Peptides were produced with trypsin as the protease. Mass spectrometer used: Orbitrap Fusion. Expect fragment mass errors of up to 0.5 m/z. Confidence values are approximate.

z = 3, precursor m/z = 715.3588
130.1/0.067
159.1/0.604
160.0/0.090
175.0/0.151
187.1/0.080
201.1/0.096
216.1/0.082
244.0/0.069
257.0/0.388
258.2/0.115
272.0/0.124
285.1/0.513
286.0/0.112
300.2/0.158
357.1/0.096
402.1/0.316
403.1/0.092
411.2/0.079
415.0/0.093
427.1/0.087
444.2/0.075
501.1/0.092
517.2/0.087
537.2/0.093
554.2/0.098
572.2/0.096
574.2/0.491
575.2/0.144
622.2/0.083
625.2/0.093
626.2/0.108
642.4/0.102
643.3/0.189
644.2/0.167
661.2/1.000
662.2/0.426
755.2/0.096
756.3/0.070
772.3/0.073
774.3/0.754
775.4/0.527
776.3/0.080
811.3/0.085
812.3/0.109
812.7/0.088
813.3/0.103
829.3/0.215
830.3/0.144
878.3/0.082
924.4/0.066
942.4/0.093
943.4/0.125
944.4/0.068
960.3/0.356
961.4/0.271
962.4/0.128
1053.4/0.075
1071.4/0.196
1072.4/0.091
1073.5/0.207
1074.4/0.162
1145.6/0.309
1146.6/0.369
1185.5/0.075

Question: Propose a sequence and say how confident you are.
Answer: QDISQAEGLELWLSGDQVR
Probability: 0.99
Also possible: none

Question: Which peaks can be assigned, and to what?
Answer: 159.1 is imm. W | 175.0 is y1 | 216.1 is a2 | 244.0 is b2 | 257.0 is y2-NH3 | 357.1 is b3 | 402.1 is y3 | 403.1 is y3 iso1 | 427.1 is b4-NH3 | 444.2 is b4 | 517.2 is y4 | 537.2 is y9²⁺ | 554.2 is b5-H2O | 572.2 is b5 | 574.2 is y5 | 575.2 is y5 iso1 | 625.2 is b6-H2O | 626.2 is b6-NH3 | 643.3 is b6 or y6-H2O | 661.2 is y6 | 662.2 is y6 iso1 | 755.2 is b7-NH3 | 772.3 is b7 | 774.3 is y7 | 811.3 is b8-H2O | 812.3 is b8-NH3 | 829.3 is b8 | 830.3 is b8 iso1 | 924.4 is b9-H2O | 942.4 is b9 or y8-H2O | 943.4 is y8-NH3 | 944.4 is y8-NH3 iso1 | 960.3 is y8 | 961.4 is y8 iso1 | 1053.4 is b10-H2O | 1071.4 is b10 | 1072.4 is b10 iso1 | 1073.5 is y9 | 1074.4 is y9 iso1 | 1185.5 is y10-NH3

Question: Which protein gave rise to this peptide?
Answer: Aspartate-semialdehyde dehydrogenase (asd, Q118P3), residues 300 to 318.

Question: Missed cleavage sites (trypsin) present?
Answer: There are none.

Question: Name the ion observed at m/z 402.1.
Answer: The peak at m/z 402.1 belongs to y3, i.e. the last 3 residues (QVR), charge 1+.

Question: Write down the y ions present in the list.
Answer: y1, y3, y4, y5, y6, y7, y8 and y9.